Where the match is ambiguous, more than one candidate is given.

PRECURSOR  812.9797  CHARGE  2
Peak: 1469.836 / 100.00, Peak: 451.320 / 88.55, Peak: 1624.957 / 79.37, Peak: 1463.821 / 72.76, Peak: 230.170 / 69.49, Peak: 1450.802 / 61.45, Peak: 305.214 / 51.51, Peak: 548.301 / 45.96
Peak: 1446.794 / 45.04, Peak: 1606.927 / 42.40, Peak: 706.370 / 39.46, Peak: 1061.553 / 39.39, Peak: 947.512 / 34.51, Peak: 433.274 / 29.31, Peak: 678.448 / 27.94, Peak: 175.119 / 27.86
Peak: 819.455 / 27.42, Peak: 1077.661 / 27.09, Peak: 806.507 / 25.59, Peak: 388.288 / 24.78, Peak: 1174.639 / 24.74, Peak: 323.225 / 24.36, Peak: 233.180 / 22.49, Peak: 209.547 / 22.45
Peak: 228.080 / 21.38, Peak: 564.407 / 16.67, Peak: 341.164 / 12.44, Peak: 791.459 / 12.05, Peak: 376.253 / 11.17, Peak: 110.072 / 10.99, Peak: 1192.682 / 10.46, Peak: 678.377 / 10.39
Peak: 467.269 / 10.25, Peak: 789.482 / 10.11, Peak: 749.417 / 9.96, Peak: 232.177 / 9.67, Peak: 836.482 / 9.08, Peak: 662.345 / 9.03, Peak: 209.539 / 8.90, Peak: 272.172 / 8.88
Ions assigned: 451.320 y1, 1624.957 p, 305.214 whole tag, 548.301 b2, 706.370 b4, 1061.553 b7, 947.512 b6, 433.274 b1, 678.448 y3, 819.455 b5, 1077.661 y7, 806.507 y4, 1174.639 b8, 564.407 y2, 791.459 a5, 1192.682 y8, 678.377 a4, 789.482 y4-17
Sequence: [TMTpro]-QDGTIQNLK[TMTpro] (confidence 99%)
Modifications: a TMTpro tag on the N-terminus and a TMTpro tag on K9
Chemical formula: C58[13C]14H123N15[15N]4O22
Theoretical neutral mass: 1623.9441 Da
Intensity explained: 49%
Cleavages seen: 7 of 8
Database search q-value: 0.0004
Residues whose order the peaks leave open: G3-T4

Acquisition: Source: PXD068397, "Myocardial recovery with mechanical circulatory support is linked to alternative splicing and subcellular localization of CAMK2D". Sample organism: Homo sapiens. Proteolytic enzyme: trypsin. Note that the instrument was Q Exactive HF-X. Peaks come from MaxQuant's processed lists, in which most multiply charged fragments are given as 1+.